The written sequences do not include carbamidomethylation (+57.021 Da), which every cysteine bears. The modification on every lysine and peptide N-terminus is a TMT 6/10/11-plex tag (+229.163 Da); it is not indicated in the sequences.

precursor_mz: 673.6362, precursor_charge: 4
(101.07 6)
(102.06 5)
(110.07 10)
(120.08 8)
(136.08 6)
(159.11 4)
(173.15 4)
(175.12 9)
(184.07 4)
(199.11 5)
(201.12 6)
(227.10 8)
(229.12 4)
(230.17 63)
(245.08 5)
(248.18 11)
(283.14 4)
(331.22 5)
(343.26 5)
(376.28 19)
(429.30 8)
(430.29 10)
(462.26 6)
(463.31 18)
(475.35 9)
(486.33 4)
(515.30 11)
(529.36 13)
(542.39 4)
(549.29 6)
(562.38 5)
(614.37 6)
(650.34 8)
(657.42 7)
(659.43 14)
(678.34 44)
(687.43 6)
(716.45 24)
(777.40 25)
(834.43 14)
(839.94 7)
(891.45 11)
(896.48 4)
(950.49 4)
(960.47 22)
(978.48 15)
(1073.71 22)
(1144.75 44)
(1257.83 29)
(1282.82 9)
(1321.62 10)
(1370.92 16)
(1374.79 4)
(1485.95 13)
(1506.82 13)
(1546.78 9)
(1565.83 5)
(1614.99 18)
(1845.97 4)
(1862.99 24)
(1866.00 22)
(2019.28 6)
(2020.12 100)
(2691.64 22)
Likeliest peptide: TMSEVGGSVEDLIAKGPVSK, probability 0.99
Mods: only the fixed ones | Molecular formula: C109[13C]12H206N25[15N]3O37S | Theoretical neutral mass: 2690.5133 Da | Mass error: +0.9 ppm | Explained intensity: 57% | Bond coverage: 19 of 19 | Protein match: Cathepsin D (CTSD, P07339) | Protein's organism: Homo sapiens | Observed mass: 2690.516 Da | Residues the ladder does not order: none
Fragment matches: 102.06 = imm E; 201.12 = internal EV-CO; 229.12 = internal EV; 230.17 = whole tag; 245.08 = internal ED; 331.22 = b1; 376.28 = y1; 429.30 = internal AK; 462.26 = b2; 463.31 = y2; 486.33 = internal AKG; 542.39 = internal IAK; 549.29 = b3; 562.38 = y3; 650.34 = a4; 659.43 = y4; 678.34 = b4; 716.45 = y5; 777.40 = b5; 834.43 = b6; 891.45 = b7; 950.49 = a8; 960.47 = b8-H2O; 978.48 = b8; 1073.71 = y6; 1144.75 = y7; 1257.83 = y8; 1321.62 = b11; 1370.92 = y9; 1485.95 = y10; 1614.99 = y11

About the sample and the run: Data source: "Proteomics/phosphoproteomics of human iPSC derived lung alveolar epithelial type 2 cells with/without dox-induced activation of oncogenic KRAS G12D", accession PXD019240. Sample from Homo sapiens. The sample: strain: iPSC line with NKX2-1 GFP and SFTPC tdTomato reporters; material: iPSC-derived alveolar epithelial type 2 cells; genotype: doxycycline-inducible KRAS G12D in AAVS1; extract: whole proteome; tmt mix: doxycycline vs vehicle. Digestion: trypsin. Instrument: Q Exactive HF-X. The software merged each recognised isotope cluster into one peak at charge 1.